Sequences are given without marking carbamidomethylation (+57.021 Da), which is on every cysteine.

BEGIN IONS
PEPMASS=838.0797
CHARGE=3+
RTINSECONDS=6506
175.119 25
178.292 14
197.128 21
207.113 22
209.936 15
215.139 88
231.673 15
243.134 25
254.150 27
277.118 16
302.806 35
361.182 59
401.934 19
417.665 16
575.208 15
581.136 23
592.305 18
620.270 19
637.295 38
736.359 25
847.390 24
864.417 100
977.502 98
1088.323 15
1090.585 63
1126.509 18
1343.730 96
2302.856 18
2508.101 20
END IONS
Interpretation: EIFSTYADNQPGVLIQVFEGER
Conf.: fairly high, 90%
Mods: none
Chemical formula: C113H170N28O37
Monoisotopic mass: 2511.2282 Da
Precursor error: -4.3 ppm
Backbone bonds with an ion: 9 of 21
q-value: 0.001
Species: Saccharomyces cerevisiae
Termini: one end was not made by the enzyme
Order taken from the database: E1-I2, F3-Q10, P11-V13, F18-E19, G20-E21
Assigned peaks: [(864.417, "y7"), (977.502, "y8"), (1343.730, "y12"), (215.139, "a2"), (1090.585, "y9"), (361.182, "y3"), (637.295, "y5"), (254.150, "int. PGV"), (736.359, "y6"), (175.119, "y1"), (243.134, "b2"), (847.390, "y7-NH3"), (620.270, "y5-NH3"), (277.118, "int. FE")]

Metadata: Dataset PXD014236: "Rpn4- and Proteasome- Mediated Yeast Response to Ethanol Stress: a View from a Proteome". Source species: Saccharomyces cerevisiae. Sample details: medium: YPD. The peptides come from proteins digested with trypsin. The mass spectrometer was Q Exactive HF.